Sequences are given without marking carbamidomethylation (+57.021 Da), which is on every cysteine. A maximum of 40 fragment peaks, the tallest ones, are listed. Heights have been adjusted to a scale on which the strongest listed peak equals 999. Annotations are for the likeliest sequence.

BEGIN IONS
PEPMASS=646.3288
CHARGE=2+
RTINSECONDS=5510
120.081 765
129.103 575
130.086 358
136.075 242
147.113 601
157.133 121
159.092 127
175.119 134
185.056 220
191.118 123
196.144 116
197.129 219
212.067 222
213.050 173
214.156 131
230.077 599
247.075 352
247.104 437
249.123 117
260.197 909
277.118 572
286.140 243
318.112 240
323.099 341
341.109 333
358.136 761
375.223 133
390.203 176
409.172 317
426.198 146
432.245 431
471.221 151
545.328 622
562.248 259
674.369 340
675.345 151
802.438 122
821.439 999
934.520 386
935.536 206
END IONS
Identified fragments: y1 +K (147.113), y2 +I (260.197), y3 +D (375.223), y4 +G (432.245), y5 +I (545.328), y6 +E (674.369), y7 +F (821.439), y8 +I (934.520), b2 +DN (230.077), b3 +Q (358.136), b4 +I (471.221), y1-H2O (129.103), y1-NH3 (130.086), b2-H2O (212.067), b2-NH3 (213.050), b3-NH3 (341.109), internal FE-CO (249.123), internal FE (277.118), internal IGD (286.140), internal IFE (390.203), imm F (120.081)
Best hit: DNQIFEIGDIK
Certainty: 99%
Mods: none | Monoisotopic mass: 1290.6456 Da | Error: -2.0 ppm | Matched intensity: 70% | Bond coverage: 9 of 10

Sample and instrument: Sample conditions: organism: Clostridium kluyveri-dominated enrichment culture; material: cell pellet; medium: mineral medium. The enzyme used for digestion was trypsin. Mass spectrometer Q Exactive, fragmentation HCD.